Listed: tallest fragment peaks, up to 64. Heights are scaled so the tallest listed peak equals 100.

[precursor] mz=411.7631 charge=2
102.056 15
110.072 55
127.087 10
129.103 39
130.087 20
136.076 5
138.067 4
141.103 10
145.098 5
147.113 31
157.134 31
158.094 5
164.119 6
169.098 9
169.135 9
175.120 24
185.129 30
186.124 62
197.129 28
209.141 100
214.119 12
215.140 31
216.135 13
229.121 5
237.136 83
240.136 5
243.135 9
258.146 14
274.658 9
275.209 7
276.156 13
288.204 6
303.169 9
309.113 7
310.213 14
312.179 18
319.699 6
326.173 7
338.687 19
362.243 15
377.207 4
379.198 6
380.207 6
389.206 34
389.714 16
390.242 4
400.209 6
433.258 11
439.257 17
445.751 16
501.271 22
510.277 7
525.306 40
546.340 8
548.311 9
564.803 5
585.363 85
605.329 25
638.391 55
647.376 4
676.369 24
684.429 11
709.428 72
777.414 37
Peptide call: IAIYSKK (0.90)
Modifications: none; Theoretical neutral mass: 821.5011 Da; Mass error: +12.8 ppm; Bond coverage: 6 of 6; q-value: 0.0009; From protein: CBS domain-containing protein (MMP1016, Q6LYH5); Precursor neutral mass: 821.512 Da; Stretches of unproven order: none
Identified fragments: {"y1-H2O": 129.10, "y1-NH3": 130.09, "Y immonium": 136.08, "y1": 147.11, "a2": 157.13, "b2": 185.13, "y2": 275.21, "y5^2+": 319.70, "y3": 362.24, "internal YSK": 379.20, "y4": 525.31, "b5": 548.31, "y5": 638.39, "y6": 709.43}
Probable co-eluting peptide: HVPVIEK, charge 2, m/z 411.25; its peaks: b2 237.14, y2 276.16, b4 433.26, b5 546.34, y5 585.36, y6 684.43

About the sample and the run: Species listed for the study: Nitratidesulfovibrio vulgaris str. Hildenborough and Methanococcus maripaludis S2. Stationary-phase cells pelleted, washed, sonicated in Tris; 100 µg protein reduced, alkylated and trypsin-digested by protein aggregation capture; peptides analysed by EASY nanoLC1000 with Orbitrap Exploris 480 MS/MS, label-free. Experimental condition: material: whole cells; medium: CCMA medium, anaerobic, 37 °C; time: stationary phase. Enzyme used for proteolysis: trypsin. Instrument and fragmentation method: Orbitrap Exploris 480, HCD.